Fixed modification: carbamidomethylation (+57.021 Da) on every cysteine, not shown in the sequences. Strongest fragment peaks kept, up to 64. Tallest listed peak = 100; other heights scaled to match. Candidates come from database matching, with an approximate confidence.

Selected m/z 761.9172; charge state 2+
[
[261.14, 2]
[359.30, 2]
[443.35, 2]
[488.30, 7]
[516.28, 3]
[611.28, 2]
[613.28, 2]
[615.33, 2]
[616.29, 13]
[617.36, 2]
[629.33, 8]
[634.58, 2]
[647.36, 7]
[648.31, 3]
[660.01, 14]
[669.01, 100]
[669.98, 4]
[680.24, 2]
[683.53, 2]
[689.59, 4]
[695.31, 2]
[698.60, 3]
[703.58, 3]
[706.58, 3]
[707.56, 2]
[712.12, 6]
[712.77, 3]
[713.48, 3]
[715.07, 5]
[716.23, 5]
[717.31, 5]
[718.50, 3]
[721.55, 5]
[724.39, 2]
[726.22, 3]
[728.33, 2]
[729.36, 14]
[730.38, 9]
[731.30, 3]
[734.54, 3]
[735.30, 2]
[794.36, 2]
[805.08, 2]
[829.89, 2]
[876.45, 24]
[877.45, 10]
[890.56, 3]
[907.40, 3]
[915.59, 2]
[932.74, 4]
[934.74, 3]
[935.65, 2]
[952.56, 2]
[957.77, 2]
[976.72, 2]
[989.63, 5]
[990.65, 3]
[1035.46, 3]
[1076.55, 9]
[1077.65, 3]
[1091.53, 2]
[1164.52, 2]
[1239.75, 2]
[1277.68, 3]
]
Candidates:
1. VSPYSIFLQELAR: 99%
Modifications: none | Formula: C71H111N17O20 | Calculated mass: 1521.8191 Da | Explained intensity: 65% | Backbone bonds with an ion: 9 of 12 | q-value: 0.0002 | Observed mass: 1521.820 Da | Order taken from the database: V1-S2, P3-Y4, A12-R13
Fragment annotation: [(359.30, "y3"), (488.30, "y4"), (516.28, "b5-H2O"), (616.29, "y5"), (617.36, "y5 M+1"), (629.33, "b6-H2O"), (647.36, "b6"), (648.31, "b6 M+1"), (660.01, "y11-H2O++"), (669.01, "y11++"), (729.36, "y6"), (794.36, "b7"), (876.45, "y7"), (877.45, "y7 M+1"), (907.40, "b8"), (989.63, "y8"), (990.65, "y8 M+1"), (1035.46, "b9"), (1076.55, "y9"), (1077.65, "y9 M+1"), (1164.52, "b10"), (1277.68, "b11")]

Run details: The biological source of the sample is Trypanosoma cruzi Dm28c. Digested with trypsin. The instrument used was LTQ Orbitrap XL ETD. Fragment m/z values are accurate only to about 0.5.